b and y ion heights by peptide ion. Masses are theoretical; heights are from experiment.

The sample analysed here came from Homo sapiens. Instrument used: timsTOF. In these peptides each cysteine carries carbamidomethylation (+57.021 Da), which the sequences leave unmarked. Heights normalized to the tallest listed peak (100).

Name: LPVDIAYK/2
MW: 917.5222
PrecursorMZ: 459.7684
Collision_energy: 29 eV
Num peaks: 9
310.176 18 y2
310.213 32 b3
381.213 47 y3
425.239 54 b4
538.324 27 b5
609.324 68 y5
609.361 26 b6
708.393 74 y6
805.445 100 y7

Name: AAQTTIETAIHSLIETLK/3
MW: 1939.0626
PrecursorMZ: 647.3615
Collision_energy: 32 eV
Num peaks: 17
361.245 23 y3
372.188 39 b4
490.287 39 y4
527.319 50 y9²⁺
586.320 42 b6
603.371 30 y5
613.361 100 y11²⁺
677.882 25 y12²⁺
716.455 49 y6
734.424 98 y13²⁺
784.948 32 y14²⁺
790.420 42 b15²⁺
803.487 35 y7
816.410 38 b8
835.472 46 y15²⁺
899.501 30 y16²⁺
940.546 22 y8

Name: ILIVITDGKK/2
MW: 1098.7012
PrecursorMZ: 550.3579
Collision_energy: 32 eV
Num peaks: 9
227.175 31 b2
332.229 14 y3
340.259 39 b3
447.256 45 y4
548.304 31 y5
661.388 49 y6
760.456 35 y7
873.540 100 y8
986.624 17 y9

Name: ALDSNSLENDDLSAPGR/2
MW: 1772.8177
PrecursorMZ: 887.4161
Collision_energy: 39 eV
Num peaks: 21
300.155 90 b3
329.193 86 y3
387.187 79 b4
400.230 56 y4
487.262 100 y5
501.230 45 b5
588.262 99 b6
600.346 32 y6
701.346 40 b7
830.389 58 b8
830.400 29 y8
944.432 63 b9
944.443 18 y9
1073.486 29 y10
1174.486 63 b11
1186.570 24 y11
1273.602 28 y12
1287.570 48 b12
1387.645 34 y13
1445.639 54 b14
1474.677 26 y14

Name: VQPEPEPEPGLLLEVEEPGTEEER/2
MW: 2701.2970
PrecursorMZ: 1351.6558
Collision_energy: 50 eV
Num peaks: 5
454.230 73 b4
777.378 100 b7
817.369 49 y7
1075.454 51 y9
1303.565 52 y11

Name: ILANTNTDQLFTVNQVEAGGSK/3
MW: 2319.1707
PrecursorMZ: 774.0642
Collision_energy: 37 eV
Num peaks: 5
545.280 76 y11²⁺
675.357 100 y13²⁺
775.394 61 y8
988.506 37 y10
1089.553 51 y11

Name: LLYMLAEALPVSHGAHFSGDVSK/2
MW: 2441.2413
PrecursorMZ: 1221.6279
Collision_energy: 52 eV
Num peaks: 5
705.400 100 b6
876.421 81 y8
905.480 94 b8
1004.480 46 y10
1018.564 66 b9

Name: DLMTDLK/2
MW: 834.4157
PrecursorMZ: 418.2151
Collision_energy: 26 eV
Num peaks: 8
229.118 4 b2
260.197 27 y2
375.224 17 y3
461.206 9 b4
476.271 52 y4
576.233 6 b5
607.312 100 y5
720.396 9 y6

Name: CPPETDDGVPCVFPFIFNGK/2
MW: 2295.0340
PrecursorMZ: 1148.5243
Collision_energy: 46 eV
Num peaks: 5
815.288 62 b7
822.451 69 y7
969.519 40 y8
971.378 58 b9
1325.671 100 y11

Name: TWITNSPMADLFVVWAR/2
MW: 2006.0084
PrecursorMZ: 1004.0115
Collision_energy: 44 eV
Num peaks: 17
288.134 58 b2
401.218 48 b3
432.235 100 y3
502.266 32 b4
531.304 50 y4
630.372 54 y5
703.341 24 b6
777.441 24 y6
800.394 12 b7
1005.552 21 y8
1076.589 21 y9
1207.629 31 y10
1304.682 22 y11
1377.651 15 b12
1391.714 19 y12
1505.757 17 y13
1606.805 22 y14

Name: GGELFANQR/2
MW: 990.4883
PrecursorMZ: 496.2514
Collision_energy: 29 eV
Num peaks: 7
244.093 22 b3
357.177 43 b4
417.220 25 y3
488.258 100 y4
635.326 95 y5
748.410 57 y6
877.453 20 y7

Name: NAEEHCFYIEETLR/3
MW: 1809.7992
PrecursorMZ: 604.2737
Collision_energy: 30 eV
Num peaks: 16
380.714 57 y6²⁺
389.251 35 y3
444.173 15 b4
518.293 37 y4
647.336 68 y5
684.324 48 y10²⁺
741.262 18 b6
748.846 41 y11²⁺
760.420 27 y6
813.367 48 y12²⁺
848.885 100 y13²⁺
888.331 22 b7
1051.394 27 b8
1070.552 15 y8
1164.478 38 b9
1230.582 13 y9